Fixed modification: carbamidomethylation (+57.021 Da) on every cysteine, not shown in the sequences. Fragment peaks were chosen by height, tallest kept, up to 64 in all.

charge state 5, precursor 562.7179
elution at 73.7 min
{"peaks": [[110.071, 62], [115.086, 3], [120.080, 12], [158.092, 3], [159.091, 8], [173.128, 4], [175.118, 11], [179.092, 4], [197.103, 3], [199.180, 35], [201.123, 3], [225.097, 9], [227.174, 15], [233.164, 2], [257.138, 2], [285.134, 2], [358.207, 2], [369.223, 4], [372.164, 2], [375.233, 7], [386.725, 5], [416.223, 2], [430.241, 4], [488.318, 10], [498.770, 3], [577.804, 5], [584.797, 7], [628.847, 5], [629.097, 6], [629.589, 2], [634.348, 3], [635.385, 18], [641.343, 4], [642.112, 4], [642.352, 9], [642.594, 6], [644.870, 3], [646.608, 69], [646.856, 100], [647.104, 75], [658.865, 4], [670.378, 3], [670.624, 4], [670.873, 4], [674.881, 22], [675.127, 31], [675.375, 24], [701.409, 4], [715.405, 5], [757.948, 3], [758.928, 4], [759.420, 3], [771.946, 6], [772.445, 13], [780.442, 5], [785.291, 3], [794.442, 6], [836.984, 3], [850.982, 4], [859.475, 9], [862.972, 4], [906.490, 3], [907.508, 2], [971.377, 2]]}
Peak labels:
110.071: Imm-H
199.180: a2
635.385: y5
227.174: b2
772.445: y6
120.080: Imm-F
175.118: y1
488.318: y4
859.475: y7
375.233: y3
771.946: b13 2+
386.725: y6 2+
577.804: y10 2+
715.405: b12 2+
430.241: y7 2+
658.865: b11 2+
158.092: y1-NH3
498.770: y8 2+
634.348: y11 2+
372.164: SHF internal
358.207: y3-NH3
Candidate: LLAANRTCLRFLLLSAHSHFISLR
Match probability: 99%
Molecular formula: C127H209N39O31S; Monoisotopic mass: 2808.5697 Da; Matched intensity: 34%; Backbone bonds with an ion: 12 of 23; Source protein: AT-rich interactive domain-containing protein 2 (ARID2, Q68CP9); Position in protein: 305-328; Species: Homo sapiens; Measured neutral mass: 2808.553 Da

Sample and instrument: The origin of the sample is Homo sapiens. Sample details: strain: Expi293F; material: purified recombinant PBAF complex bound to acetylated nucleosome; treatment: DSS cross-linking with ADP-BeF3. enzyme=trypsin. Acquired on Q Exactive with HCD.